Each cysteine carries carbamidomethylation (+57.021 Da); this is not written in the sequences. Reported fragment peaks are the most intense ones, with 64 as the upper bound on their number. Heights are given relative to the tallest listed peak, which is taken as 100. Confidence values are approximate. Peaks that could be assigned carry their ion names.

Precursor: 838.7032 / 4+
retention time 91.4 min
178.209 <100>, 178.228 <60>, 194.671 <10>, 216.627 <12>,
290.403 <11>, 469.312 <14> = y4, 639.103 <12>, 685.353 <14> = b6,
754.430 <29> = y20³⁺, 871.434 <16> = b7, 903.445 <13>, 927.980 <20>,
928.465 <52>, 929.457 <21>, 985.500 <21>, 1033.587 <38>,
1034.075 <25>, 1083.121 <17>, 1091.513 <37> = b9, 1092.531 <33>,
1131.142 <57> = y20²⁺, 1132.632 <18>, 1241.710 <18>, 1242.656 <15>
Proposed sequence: KQDLEAWGYPVTLQVYHGLLSFTVHPKPK - weak, 60%

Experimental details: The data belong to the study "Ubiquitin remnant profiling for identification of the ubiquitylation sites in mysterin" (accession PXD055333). The sample material stems from Homo sapiens. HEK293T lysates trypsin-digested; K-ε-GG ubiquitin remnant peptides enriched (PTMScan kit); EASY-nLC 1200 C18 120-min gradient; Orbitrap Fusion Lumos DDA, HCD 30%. The digesting enzyme was trypsin. Setup: Orbitrap Fusion Lumos, HCD.